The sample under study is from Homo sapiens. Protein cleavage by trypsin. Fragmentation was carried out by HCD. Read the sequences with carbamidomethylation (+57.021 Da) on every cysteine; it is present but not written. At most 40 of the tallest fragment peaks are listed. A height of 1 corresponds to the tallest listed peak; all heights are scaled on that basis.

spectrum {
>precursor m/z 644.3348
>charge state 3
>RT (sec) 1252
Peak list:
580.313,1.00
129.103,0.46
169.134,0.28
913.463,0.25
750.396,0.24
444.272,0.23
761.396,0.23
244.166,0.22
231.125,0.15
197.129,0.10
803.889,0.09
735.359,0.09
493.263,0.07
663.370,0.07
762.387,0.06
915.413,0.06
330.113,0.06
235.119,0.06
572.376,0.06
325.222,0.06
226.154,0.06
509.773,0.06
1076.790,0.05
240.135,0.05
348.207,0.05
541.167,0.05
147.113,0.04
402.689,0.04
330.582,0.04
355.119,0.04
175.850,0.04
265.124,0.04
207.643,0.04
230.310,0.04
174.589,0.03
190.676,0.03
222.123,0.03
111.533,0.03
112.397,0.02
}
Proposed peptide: PVKHPSDEKYSGLTASSK
Probability: 0.99
Also possible: none in contention
PTMs: none
Molecular formula: C84H135N23O29
Calculated monoisotopic mass: 1929.9796 Da
Error: +1.5 ppm
Explained intensity: 49%
Bonds covered: 9 of 17
Protein match: Uncharacterized protein KIAA1143 (KIAA1143, Q96AT1)
Protein's organism: Homo sapiens
Measured neutral mass: 1929.983 Da
Residues whose order the peaks leave open: P1-V2, P5-D7, E8-K9, G12-L13, T14-S17
Ion assignments: 129.103: y1-H2O, 169.134: a2, 913.463: y9, 750.396: y8, 444.272: b4-H2O, 761.396: b7, 197.129: b2, 803.889: y15++, 735.359: y14++, 493.263: y5, 663.370: y7, 325.222: b3, 509.773: b9++, 147.113: y1